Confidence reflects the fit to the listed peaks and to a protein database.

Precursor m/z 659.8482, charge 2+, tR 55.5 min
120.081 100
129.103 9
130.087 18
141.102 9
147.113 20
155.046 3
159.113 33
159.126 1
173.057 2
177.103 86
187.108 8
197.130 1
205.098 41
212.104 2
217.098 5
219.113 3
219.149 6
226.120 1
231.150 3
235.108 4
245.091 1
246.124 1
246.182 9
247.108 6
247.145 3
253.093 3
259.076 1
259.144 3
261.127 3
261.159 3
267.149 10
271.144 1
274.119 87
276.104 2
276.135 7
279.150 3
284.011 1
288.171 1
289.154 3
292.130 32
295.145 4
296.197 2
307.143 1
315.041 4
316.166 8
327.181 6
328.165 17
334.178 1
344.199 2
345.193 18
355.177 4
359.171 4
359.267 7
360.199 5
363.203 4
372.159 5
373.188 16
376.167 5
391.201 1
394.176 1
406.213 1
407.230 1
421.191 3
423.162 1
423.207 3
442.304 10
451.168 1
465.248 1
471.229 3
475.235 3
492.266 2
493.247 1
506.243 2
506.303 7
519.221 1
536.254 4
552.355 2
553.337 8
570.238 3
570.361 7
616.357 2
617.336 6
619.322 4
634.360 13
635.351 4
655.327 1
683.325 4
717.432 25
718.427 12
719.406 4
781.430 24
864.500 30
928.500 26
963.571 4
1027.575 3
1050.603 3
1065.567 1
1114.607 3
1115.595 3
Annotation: 147.113: y1 +K, 246.182: y2 +V, 359.267: y3 +L, 506.303: y4 +M(+15.99), 634.360: y5 +Q, 781.430: y6 +F, 928.500: y7 +F, 1027.575: y8 +V, 1114.607: y9 +S, 205.098: b2 +GF, 292.130: b3 +S, 391.201: b4 +V, 129.103: y1-H2O, 130.087: y1-NH3, 442.304: y4-CH4SO, 570.361: y5-CH4SO, 617.336: y5-NH3, 717.432: y6-CH4SO, 864.500: y7-CH4SO, 963.571: y8-CH4SO, 1050.603: y9-CH4SO, 274.119: b3-H2O, 373.188: b4-H2O, 177.103: a2, 363.203: a4, 159.113: int. SV-CO, 187.108: int. SV, 217.098: int. FS-H2O, 219.149: int. VF-CO, 235.108: int. FS, 247.145: int. VF, 261.127: int. M(+15.99)L, 267.149: int. FF-CO, 276.104: int. QM(+15.99), 276.135: int. FQ, 295.145: int. FF, 316.166: int. FSV-H2O, 334.178: int. FSV, 360.199: int. M(+15.99)LV, 423.207: int. FFQ, 536.254: int. FQM(+15.99)L, 570.238: int. FFQM(+15.99), 120.081: immonium F
Match: GFSVFFQM(+15.99)LVK
Probability: 99%
PTMs: oxidation on M8 | Formula: C64H95N13O15S | Organism: Homo sapiens | Neutral mass: 1317.682 Da

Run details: The specimen is from Homo sapiens. Enzyme: trypsin. Dissociation method: HCD.